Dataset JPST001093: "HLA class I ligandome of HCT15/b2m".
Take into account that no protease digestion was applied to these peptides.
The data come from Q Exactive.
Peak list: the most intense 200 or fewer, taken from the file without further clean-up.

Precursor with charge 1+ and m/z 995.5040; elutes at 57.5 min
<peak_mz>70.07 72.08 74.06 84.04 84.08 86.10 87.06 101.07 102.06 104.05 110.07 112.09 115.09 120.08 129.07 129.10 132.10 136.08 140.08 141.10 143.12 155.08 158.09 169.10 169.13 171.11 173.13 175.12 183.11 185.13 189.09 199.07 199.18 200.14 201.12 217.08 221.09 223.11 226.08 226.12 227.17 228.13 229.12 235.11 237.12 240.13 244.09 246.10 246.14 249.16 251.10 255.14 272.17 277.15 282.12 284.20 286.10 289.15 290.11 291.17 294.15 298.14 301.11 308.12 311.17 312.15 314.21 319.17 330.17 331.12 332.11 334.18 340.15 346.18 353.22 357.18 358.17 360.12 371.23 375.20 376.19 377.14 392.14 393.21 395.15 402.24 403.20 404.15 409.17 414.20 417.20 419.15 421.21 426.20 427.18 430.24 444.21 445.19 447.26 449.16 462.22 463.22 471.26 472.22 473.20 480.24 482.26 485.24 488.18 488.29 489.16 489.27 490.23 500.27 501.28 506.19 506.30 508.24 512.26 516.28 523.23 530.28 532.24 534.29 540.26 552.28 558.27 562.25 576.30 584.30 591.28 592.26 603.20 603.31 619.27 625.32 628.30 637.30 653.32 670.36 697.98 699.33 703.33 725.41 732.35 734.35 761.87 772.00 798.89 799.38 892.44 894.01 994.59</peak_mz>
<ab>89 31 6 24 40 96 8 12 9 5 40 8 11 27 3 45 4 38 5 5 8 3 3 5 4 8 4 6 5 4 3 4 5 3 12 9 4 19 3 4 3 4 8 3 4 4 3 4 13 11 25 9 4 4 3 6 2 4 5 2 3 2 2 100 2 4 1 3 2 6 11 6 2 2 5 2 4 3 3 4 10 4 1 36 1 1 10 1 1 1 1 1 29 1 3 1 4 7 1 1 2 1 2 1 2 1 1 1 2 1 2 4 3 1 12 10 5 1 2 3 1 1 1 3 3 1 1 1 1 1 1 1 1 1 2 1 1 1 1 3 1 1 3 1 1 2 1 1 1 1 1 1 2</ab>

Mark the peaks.
308.12  b3
86.10  L/I immonium
136.08  Y immonium
393.21  a4
421.21  b4
251.10  b2
84.04  E-H2O immonium
223.11  a2
246.14  y2
403.20  b4-H2O
102.06  E immonium
87.06  N immonium
445.19  y4-NH3
331.12  int. SEN
334.18  int. YGL
284.20  int. GLI
506.30  a5
228.13  y2-H2O
444.21  y4-H2O
312.15  int. ISE-H2O
132.10  y1
534.29  b5
371.23  int. GLIS
516.28  b5-H2O
462.22  y4
357.18  y3-H2O
330.17  int. ISE
314.21  int. LIS
732.35  b7-H2O
558.27  y5-NH3
447.26  int. YGLI
603.31  b6-H2O

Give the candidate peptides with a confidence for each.
SYGLISENL, firm, 99%

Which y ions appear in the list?
y1, y2 and y4.

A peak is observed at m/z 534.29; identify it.
The ion at m/z 534.29 is b5, corresponding to the first 5 residues (SYGLI), charge 1+.

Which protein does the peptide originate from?
Small subunit processome component 20 homolog (UTP20, O75691), residues 2026 to 2034.

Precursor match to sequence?
The calculated m/z is 995.5044, so the error is -0.4 ppm.